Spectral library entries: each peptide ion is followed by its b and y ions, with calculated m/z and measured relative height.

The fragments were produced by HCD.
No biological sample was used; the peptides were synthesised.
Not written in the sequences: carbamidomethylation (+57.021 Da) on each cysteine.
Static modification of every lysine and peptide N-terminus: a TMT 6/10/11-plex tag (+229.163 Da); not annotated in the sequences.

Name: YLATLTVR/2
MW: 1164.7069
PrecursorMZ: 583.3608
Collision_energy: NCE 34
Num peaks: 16
175.119 100 y1+
274.187 7 y2+
330.706 3 y6++
375.235 5 y3+
387.248 9 y7++
393.234 42 b1+
488.319 4 y4+
506.318 22 b2+
577.355 24 b3+
589.367 10 y5+
660.404 29 y6+
678.402 34 b4+
773.488 36 y7+
791.486 22 b5+
892.534 29 b6+
991.603 7 b7+

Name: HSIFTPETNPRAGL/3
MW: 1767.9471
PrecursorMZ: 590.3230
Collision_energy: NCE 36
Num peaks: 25
132.102 3 y1+
184.118 2 b1++
189.123 2 y2+
227.634 11 b2++
257.161 1 y5++
284.176 22 b3++
357.710 11 b4++
367.229 30 b1+
408.234 6 b5++
416.262 2 y4+
454.261 91 b2+
456.761 1 b6++
477.754 34 y9++
513.314 57 y5+
528.278 3 y10++
567.345 97 b3+
627.357 22 y6+
714.414 46 b4+
728.405 73 y7+
815.461 21 b5+
857.448 37 y8+
912.514 2 b6+
954.500 100 y9+
1055.548 9 y10+
1202.616 3 y11+

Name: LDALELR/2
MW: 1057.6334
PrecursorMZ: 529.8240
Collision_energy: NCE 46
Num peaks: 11
175.119 93 y1+
288.203 88 y2+
343.254 18 b1+
417.246 5 y3+
458.281 100 b2+
529.318 91 b3+
530.330 20 y4+
601.367 48 y5+
642.402 43 b4+
716.394 10 y6+
771.445 20 b5+

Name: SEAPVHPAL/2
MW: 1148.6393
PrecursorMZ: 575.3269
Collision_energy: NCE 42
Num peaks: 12
132.102 4 y1+
203.139 17 y2+
300.192 38 y3+
317.202 10 b1+
425.735 10 b6++
437.251 1 y4+
446.245 46 b2+
474.261 2 b7++
517.282 100 b3+
614.335 56 b4+
713.403 99 b5+
850.462 7 b6+

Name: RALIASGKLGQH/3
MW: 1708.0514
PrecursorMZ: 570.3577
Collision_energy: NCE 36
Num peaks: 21
156.077 100 y1+
229.158 1 b2++
284.135 1 y2+
285.700 3 b3++
341.157 6 y3+
342.242 2 b4++
377.760 4 b5++
386.271 5 b1+
421.276 2 b6++
434.764 2 y6++
454.241 4 y4+
457.308 6 b2+
478.280 3 y7++
628.416 16 b8++
683.477 3 b4+
684.958 9 b9++
713.469 22 b10++
754.514 4 b5+
777.498 44 b11++
868.520 2 y6+
955.552 3 y7+

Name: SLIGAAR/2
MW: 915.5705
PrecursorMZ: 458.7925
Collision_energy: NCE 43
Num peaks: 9
175.119 100 y1+
246.156 5 y2+
317.202 29 b1+
374.215 11 y4+
430.286 43 b2+
487.299 10 y5+
543.370 14 b3+
600.383 54 y6+
671.429 21 b5+

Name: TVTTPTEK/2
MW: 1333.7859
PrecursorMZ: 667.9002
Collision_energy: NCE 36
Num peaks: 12
331.218 47 b1+
376.276 30 y1+
430.286 38 b2+
505.318 11 y2+
531.334 33 b3+
606.366 4 y3+
632.382 47 b4+
703.419 100 y4+
804.466 24 y5+
905.514 48 y6+
959.525 13 b7+
1004.583 26 y7+